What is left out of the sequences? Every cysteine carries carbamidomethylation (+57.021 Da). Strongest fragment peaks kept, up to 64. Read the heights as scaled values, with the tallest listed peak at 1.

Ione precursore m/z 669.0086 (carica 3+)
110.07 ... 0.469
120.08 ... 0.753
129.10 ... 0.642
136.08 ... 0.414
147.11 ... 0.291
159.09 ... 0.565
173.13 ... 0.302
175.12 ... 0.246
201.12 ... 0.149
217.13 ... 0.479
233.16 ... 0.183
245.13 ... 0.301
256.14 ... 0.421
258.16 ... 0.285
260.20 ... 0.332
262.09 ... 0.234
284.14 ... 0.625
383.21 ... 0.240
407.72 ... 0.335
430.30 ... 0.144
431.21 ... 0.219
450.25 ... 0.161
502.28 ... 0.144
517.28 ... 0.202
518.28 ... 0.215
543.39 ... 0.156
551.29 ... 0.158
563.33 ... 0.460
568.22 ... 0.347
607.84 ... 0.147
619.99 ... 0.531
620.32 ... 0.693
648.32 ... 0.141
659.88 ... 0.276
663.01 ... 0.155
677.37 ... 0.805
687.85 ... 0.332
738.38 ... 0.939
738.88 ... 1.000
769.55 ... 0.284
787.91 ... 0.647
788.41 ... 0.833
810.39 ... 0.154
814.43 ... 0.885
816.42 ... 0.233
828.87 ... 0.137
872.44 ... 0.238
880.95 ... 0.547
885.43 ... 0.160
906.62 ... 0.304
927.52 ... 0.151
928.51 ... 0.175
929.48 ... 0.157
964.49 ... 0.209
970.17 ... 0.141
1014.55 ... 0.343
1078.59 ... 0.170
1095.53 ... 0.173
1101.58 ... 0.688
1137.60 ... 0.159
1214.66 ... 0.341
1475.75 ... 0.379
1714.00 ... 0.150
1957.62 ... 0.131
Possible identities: {"FPWVTCISSLHNLGFAR": 0.99}
Elemental formula: C93H137N25O23S | Monoisotopic mass: 2004.0040 Da | Share of listed intensity explained: 71% | Cleavages seen: 14 of 16 | Residues the ladder does not order: G14-A16
Ions assigned: 110.07 = imm H, 120.08 = imm F, 159.09 = imm W, 173.13 = VT-CO internal, 175.12 = y1, 201.12 = VT internal, 217.13 = a2, 245.13 = b2, 256.14 = PW-CO internal, 262.09 = TC internal, 284.14 = PW internal, 383.21 = PWV internal, 407.72 = y7(2+), 431.21 = b3, 450.25 = y4, 551.29 = y10(2+), 563.33 = y5, 607.84 = y11(2+), 619.99 = y16(3+), 620.32 = y16(3+) iso1, 663.01 = precursor-H2O(3+), 677.37 = y6, 687.85 = y12(2+), 738.38 = y13(2+), 738.88 = y13(2+) iso1, 787.91 = y14(2+), 788.41 = y14(2+) iso1, 814.43 = y7, 872.44 = y15-NH3(2+), 880.95 = y15(2+), 927.52 = y8, 929.48 = y16(2+), 1014.55 = y9, 1101.58 = y10, 1214.66 = y11, 1475.75 = y13

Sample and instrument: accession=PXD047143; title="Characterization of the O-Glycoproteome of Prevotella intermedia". The analysed material came from Prevotella intermedia ATCC 25611 = DSM 20706. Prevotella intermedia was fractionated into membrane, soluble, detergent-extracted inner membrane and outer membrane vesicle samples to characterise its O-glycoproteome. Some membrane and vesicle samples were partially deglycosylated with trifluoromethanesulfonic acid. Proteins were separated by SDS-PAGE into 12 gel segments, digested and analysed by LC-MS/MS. Conditions of this sample: strain: ATCC 25611. The sample was digested using trypsin. Instrument used: Orbitrap Fusion Lumos.